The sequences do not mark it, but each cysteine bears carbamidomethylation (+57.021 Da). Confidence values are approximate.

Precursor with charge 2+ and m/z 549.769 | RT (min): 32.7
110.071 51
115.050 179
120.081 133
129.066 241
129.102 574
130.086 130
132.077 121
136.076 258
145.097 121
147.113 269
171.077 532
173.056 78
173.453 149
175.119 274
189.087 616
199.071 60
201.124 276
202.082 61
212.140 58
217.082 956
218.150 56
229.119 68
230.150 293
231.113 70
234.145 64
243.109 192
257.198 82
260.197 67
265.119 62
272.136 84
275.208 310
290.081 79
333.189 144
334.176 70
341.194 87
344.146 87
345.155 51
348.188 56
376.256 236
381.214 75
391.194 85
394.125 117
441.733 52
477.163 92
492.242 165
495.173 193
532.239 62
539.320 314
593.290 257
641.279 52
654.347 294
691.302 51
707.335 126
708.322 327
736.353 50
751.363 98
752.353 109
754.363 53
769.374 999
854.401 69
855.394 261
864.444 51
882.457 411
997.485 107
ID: TDLN(deam)DYTKK
Est. probability: 0.99
Mods: deamidation on N4
Formula: C47H75N11O19
Calculated mass: 1097.5241 Da
Matched intensity: 60%
Cleavages seen: 8 of 8
Protein: Hep/Hag repeat protein (HMPREF0397_0351, D5RAW6)
Location: 314-322
Neutral mass: 1097.523 Da
Order not fixed by the main ion series: none
Fragment assignments: {"769.37": "y6", "217.08": "b2", "189.09": "a2", "129.10": "y1-H2O", "882.46": "y7", "539.32": "y4", "275.21": "y2", "654.35": "y5", "230.15": "TK internal", "201.12": "DL-CO internal", "147.11": "y1", "136.08": "Y immonium", "376.26": "y3", "495.17": "N(deam)DYT internal", "130.09": "y1-NH3", "394.13": "N(deam)DY internal", "752.35": "y6-NH3", "997.49": "y8", "751.36": "y6-H2O", "344.15": "DLN(deam) internal", "257.20": "y2-H2O", "229.12": "DL internal", "265.12": "YT internal", "199.07": "b2-H2O", "212.14": "TK-H2O internal", "441.73": "y7 2+", "864.44": "y7-H2O"}

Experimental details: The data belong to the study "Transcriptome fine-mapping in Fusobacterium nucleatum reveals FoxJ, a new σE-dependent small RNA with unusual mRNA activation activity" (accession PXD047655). The material is from Fusobacterium nucleatum subsp. nucleatum ATCC 23726. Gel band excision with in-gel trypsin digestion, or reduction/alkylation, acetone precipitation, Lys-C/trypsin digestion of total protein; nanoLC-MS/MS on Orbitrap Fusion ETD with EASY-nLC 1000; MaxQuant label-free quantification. Recorded for this sample: strain: ATCC 23726; material: cells; genome: NZ_CP028109.1. Peptides were produced with trypsin as the protease. Recorded with HCD fragmentation (instrument: Orbitrap Fusion).